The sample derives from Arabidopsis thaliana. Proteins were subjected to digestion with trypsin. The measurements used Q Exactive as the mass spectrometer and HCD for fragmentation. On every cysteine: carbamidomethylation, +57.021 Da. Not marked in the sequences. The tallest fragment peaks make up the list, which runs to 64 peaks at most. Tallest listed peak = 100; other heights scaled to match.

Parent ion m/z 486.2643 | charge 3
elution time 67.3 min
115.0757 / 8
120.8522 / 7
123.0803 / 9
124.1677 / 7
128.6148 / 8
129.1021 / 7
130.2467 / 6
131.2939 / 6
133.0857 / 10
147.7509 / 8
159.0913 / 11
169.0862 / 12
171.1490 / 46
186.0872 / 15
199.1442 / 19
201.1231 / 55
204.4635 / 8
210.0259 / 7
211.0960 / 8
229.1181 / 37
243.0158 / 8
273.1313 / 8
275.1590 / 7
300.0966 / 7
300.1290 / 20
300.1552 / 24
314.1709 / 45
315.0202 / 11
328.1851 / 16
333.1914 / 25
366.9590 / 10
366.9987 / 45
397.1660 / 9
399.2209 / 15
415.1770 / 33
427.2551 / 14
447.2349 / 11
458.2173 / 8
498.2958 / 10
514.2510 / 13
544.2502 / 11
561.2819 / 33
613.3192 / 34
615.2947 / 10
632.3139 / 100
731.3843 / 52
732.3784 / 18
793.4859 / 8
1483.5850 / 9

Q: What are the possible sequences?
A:
1. VVDLADIVANNWK	99%

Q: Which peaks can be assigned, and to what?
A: y5 = 632.3139, int DL-CO = 201.1231, y6 = 731.3843, a2 = 171.1490, b3 = 314.1709, int DL = 229.1181, b6 = 613.3192, y4 = 561.2819, y2 = 333.1914, int DLA = 300.1552, int ANN = 300.1290, b2 = 199.1442, int VDL = 328.1851, int AN = 186.0872, int VDLA = 399.2209, b4 = 427.2551, y4-NH3 = 544.2502, y3 = 447.2349, imm W = 159.0913, y5-NH3 = 615.2947, b5 = 498.2958, y1-H2O = 129.1021

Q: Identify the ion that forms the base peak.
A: For m/z 632.3139, the assignment is y5: the last 5 residues (ANNWK), charge 1+.

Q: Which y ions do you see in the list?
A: y2, y3, y4, y5 and y6.

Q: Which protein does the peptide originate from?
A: Glyceraldehyde-3-phosphate dehydrogenase GAPA1, chloroplastic (GAPA1, P25856), residues 384 to 396; it is shared, with other genes numbering 5.

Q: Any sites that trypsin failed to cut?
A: No, none.